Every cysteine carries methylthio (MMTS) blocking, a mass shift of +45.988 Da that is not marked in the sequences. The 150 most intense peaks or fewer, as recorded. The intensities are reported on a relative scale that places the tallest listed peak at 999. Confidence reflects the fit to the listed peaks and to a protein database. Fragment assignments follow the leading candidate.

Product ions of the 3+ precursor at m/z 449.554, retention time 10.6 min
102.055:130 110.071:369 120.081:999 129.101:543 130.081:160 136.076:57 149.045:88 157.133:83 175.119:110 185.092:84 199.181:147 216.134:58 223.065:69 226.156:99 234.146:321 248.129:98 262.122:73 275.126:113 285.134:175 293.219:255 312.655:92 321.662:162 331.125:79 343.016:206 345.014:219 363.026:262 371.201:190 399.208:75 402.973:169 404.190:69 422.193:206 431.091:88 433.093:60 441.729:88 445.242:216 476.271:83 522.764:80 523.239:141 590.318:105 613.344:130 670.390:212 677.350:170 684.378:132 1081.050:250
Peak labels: y2 234.146, y4 476.271, y5 590.318, y6 677.350, b2 285.134, b3 422.193, b4 523.239, b4++ 262.122, y1-H2O 129.101, y2-H2O 216.134, y9-H2O++ 522.764, b3-H2O 404.190, int. SNE 331.125, E immonium 102.055, H immonium 110.071, F immonium 120.081
Candidate sequences:
#1 FHHTFSNEISK: 0.99
Intensity explained: 48% | Bond coverage: 7 of 10 | Order taken from the database: F1-H2, E8-I9, S10-K11

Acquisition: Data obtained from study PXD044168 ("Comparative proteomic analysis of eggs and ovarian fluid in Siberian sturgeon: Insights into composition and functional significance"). Sample from Acipenser baerii. Proteins were proteolysed with trypsin. The mass spectrometer used for acquisition was Orbitrap Exploris 480.